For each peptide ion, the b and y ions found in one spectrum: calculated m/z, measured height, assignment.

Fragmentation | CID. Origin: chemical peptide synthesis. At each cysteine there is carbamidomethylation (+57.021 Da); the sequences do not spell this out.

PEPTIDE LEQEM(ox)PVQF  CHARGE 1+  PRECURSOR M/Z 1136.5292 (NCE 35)
371.193; 0.022 b(3)
393.213; 0.005 y(3)
490.266; 0.416 y(4)
500.235; 0.018 b(4)
637.301; 0.126 y(5)
647.271; 0.345 b(5)
744.323; 0.025 b(6)
766.344; 0.056 y(6)
843.392; 0.527 b(7)
894.403; 0.107 y(7)
971.450; 1.000 b(8)
1023.445; 0.002 y(8)

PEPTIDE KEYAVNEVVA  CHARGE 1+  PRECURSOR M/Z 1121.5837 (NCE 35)
417.234; 0.006 y(4)
421.208; 0.011 b(3)
492.245; 0.019 b(4)
531.277; 0.002 y(5)
591.314; 0.141 b(5)
630.346; 0.002 y(6)
701.383; 0.004 y(7)
705.357; 0.042 b(6)
834.399; 0.157 b(7)
864.446; 0.011 y(8)
933.468; 0.742 b(8)
993.489; 0.005 y(9)
1032.536; 1.000 b(9)

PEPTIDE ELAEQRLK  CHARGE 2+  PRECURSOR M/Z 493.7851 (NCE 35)
147.113; 0.109 y(1)
243.134; 0.078 b(2)
260.197; 0.116 y(2)
314.171; 0.072 b(3)
337.203; 0.052 y(5)++
364.190; 0.077 b(6)++
372.722; 0.491 y(6)++
416.298; 0.202 y(3)
420.732; 0.111 b(7)++
429.264; 0.673 y(7)++
443.214; 0.173 b(4)
544.357; 0.652 y(4)
571.272; 1.000 b(5)
673.399; 0.317 y(5)
727.373; 0.181 b(6)
744.436; 0.547 y(6)
840.457; 0.294 b(7)
857.520; 0.140 y(7)

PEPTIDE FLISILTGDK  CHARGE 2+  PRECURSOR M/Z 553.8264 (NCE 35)
261.160; 0.364 b(2)
262.140; 0.041 y(2)
319.161; 0.059 y(3)
374.244; 0.113 b(3)
420.209; 0.131 y(4)
423.750; 0.052 y(8)++
461.276; 0.049 b(4)
480.292; 0.007 y(9)++
533.293; 0.173 y(5)
574.360; 0.045 b(5)
646.377; 0.102 y(6)
687.444; 0.057 b(6)
733.409; 0.528 y(7)
788.492; 0.025 b(7)
845.513; 0.010 b(8)
846.493; 1.000 y(8)
959.577; 0.019 y(9)
960.540; 0.024 b(9)